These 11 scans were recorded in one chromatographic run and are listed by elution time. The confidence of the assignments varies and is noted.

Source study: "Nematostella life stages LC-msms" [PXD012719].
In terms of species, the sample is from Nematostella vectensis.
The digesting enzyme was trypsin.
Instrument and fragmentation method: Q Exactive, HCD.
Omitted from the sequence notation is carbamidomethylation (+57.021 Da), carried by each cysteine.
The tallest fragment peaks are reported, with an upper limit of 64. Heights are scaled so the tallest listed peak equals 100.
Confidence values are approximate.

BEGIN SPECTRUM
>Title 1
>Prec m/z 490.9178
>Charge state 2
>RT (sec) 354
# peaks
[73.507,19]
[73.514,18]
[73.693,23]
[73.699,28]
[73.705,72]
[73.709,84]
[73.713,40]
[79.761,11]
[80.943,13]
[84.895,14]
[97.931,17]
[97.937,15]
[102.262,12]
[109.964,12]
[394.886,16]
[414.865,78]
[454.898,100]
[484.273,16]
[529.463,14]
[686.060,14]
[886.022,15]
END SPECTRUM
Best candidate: no confident match

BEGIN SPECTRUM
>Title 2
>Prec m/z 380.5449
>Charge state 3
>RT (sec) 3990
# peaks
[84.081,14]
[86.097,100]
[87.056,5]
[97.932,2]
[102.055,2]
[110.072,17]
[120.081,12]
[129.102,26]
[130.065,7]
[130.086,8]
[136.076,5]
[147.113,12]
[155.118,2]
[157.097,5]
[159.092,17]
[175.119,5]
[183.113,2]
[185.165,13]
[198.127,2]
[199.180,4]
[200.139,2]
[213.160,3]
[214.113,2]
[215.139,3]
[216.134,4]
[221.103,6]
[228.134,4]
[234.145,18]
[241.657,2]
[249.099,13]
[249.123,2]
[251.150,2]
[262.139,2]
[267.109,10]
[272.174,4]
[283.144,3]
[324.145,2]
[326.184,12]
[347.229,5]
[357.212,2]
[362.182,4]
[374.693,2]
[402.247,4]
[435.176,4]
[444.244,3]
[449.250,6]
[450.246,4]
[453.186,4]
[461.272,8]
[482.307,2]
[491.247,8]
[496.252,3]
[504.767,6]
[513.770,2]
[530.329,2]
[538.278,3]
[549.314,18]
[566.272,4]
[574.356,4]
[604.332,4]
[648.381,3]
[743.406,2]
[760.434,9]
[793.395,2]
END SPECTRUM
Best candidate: no confident match

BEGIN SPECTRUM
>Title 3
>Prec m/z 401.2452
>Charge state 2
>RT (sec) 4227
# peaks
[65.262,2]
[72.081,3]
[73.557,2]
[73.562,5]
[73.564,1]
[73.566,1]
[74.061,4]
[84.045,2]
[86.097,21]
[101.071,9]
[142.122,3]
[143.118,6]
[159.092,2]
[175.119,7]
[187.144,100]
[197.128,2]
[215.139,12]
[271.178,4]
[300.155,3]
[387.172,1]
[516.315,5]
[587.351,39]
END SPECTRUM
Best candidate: TIADIIR 0.50
Annotation: 74.061 = a1, 86.097 = imm L/I, 175.119 = y1, 187.144 = a2, 197.128 = b2-H2O, 215.139 = b2, 271.178 = y2-NH3, 300.155 = internal IAD, 516.315 = y4, 587.351 = y5

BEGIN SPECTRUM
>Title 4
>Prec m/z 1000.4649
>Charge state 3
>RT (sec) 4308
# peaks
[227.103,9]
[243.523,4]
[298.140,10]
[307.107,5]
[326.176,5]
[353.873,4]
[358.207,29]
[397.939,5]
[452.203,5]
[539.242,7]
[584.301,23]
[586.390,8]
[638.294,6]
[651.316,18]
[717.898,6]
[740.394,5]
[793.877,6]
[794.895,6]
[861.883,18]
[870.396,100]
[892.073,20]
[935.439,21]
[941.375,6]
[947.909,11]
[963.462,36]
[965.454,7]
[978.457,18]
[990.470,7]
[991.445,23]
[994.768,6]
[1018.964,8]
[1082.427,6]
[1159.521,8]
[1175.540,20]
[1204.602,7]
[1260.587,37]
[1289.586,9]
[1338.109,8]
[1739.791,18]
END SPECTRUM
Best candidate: LPDPPMPSQPEAPPQEENMDSKPEPNK 0.90
Annotation: 227.103 = internal PE, 298.140 = internal PEA, 326.176 = b3, 358.207 = y3, 539.242 = internal PSQPE, 584.301 = y5, 638.294 = internal PPMPSQ, 651.316 = b6, 861.883 = y15-NH3^2, 870.396 = y15^2, 892.073 = y24^3, 963.462 = b9, 1018.964 = y18^2, 1159.521 = y10, 1260.587 = b12, 1739.791 = y15

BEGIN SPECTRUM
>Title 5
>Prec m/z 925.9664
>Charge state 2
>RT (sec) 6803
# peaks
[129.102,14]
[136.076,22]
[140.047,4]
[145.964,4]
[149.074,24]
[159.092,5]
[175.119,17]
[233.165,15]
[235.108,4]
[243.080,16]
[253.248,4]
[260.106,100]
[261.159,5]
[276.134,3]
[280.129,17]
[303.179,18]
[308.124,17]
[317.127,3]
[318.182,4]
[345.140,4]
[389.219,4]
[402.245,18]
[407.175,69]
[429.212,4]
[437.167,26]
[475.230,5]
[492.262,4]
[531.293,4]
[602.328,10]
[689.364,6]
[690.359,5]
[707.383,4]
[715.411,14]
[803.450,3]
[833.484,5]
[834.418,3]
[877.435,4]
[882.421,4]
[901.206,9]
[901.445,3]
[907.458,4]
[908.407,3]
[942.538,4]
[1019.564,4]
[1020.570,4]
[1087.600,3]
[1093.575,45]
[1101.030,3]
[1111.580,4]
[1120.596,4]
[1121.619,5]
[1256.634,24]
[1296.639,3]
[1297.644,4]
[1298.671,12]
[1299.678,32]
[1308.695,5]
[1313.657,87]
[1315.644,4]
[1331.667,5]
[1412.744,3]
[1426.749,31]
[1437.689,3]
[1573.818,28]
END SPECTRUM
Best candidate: GTDPTASTTWTFSPILR 0.50
Annotation: 159.092 = imm W, 175.119 = y1, 602.328 = y10-H2O^2, 690.359 = y12^2, 715.411 = y6-NH3, 833.484 = y7, 1019.564 = y8, 1020.570 = y8 13C, 1120.596 = y9, 1308.695 = y11

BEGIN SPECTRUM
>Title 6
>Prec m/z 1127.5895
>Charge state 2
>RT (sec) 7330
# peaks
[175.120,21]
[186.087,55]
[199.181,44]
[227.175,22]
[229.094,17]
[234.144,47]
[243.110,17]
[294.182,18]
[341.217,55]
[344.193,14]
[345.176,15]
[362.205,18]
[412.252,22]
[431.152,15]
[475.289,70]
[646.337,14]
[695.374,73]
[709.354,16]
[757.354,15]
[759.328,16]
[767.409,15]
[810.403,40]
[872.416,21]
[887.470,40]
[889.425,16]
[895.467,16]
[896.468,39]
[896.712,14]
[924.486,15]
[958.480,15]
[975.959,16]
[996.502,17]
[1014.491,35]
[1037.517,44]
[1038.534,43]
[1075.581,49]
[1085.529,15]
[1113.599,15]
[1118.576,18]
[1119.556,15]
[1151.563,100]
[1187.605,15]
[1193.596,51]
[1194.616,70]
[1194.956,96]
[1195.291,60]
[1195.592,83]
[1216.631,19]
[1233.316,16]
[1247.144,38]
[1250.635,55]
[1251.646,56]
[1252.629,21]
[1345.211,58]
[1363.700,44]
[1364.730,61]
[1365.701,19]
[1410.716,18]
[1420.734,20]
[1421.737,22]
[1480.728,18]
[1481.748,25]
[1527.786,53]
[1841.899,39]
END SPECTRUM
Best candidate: none found

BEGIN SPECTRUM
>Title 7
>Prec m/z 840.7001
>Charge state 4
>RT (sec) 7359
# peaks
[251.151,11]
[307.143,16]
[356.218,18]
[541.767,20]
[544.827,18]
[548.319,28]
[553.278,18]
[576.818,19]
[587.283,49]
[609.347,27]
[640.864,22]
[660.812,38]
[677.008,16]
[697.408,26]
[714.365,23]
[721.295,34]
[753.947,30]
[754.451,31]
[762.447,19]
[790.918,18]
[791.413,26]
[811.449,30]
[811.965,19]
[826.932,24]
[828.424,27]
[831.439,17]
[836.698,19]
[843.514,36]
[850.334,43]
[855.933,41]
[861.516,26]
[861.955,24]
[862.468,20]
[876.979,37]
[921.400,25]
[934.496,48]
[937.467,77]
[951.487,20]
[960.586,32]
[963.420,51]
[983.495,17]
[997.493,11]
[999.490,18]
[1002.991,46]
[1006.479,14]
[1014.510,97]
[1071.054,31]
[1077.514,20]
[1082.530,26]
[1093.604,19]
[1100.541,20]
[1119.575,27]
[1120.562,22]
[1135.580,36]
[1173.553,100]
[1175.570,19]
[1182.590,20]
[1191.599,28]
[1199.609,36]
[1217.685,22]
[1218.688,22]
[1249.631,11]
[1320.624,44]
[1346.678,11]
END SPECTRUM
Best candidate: no confident match

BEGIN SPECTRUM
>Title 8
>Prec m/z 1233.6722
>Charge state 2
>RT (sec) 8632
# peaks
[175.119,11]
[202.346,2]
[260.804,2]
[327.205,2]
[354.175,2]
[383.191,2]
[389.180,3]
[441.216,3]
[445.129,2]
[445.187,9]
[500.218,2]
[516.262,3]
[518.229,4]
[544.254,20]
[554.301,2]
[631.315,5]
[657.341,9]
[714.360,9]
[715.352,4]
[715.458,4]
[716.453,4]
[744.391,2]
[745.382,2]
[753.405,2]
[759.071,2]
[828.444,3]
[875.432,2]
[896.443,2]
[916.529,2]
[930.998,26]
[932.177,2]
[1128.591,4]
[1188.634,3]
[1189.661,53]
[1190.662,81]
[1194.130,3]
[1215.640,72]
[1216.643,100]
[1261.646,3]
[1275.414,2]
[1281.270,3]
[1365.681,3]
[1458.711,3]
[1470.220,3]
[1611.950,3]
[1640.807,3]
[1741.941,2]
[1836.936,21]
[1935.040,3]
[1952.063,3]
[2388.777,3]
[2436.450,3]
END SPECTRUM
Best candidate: none found

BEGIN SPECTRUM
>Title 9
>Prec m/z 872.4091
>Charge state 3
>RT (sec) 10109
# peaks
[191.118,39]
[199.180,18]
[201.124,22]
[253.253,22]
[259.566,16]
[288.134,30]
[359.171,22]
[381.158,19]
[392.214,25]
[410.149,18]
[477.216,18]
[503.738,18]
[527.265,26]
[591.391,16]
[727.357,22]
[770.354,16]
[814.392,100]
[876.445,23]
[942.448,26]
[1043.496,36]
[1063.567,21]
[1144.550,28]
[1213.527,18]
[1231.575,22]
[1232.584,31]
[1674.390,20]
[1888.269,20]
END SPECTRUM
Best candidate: unassigned

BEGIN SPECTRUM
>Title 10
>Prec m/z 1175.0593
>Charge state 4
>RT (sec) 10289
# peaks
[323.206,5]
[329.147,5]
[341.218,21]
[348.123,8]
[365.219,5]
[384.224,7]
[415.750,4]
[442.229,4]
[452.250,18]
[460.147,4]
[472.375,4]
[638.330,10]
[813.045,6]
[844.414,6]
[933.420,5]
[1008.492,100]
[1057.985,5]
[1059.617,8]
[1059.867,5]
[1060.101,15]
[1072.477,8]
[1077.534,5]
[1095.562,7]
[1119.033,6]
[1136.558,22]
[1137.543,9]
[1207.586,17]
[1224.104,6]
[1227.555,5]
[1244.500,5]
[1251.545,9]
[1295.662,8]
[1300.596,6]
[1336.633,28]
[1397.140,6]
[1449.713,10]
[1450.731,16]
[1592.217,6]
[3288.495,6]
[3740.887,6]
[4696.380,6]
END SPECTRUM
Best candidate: unknown

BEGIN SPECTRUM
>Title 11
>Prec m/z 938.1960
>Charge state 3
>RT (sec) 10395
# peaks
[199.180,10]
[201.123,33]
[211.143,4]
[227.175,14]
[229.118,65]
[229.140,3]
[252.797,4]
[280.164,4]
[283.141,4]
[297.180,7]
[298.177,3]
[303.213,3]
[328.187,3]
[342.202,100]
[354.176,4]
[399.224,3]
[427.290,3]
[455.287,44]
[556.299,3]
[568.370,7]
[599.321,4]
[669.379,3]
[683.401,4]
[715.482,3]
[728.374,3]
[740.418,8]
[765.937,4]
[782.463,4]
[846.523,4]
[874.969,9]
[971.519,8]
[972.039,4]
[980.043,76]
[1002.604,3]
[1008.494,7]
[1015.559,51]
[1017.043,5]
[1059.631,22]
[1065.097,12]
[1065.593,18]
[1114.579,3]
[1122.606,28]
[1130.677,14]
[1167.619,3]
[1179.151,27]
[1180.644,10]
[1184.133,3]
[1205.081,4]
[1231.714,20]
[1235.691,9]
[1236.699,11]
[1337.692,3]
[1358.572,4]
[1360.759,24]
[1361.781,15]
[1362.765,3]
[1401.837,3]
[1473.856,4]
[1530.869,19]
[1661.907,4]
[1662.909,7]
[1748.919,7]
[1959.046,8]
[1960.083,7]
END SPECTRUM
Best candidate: no confident match